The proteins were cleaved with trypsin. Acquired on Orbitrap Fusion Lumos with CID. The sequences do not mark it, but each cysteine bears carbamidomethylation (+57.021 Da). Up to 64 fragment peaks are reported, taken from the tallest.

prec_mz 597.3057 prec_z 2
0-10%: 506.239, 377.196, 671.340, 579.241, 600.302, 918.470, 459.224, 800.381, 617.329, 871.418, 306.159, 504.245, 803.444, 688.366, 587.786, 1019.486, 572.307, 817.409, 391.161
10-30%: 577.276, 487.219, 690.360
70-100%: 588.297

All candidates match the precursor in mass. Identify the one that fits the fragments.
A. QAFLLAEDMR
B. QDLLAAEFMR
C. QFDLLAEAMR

C: QFDLLAEAMR. Ion matches (b and y): 2 for A, 2 for B and 13 for C.

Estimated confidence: 99%
Fragment annotation: 588.297: parent-H2O(2+) | 577.276: y5 | 487.219: b4-NH3 | 690.360: y6 | 506.239: y4 | 377.196: y3 | 671.340: b6-NH3 | 600.302: b5-NH3 | 918.470: y8 | 800.381: b7-NH3 | 617.329: b5 | 871.418: b8-NH3 | 306.159: y2 | 504.245: b4 | 803.444: y7 | 688.366: b6 | 1019.486: b9 | 817.409: b7 | 391.161: b3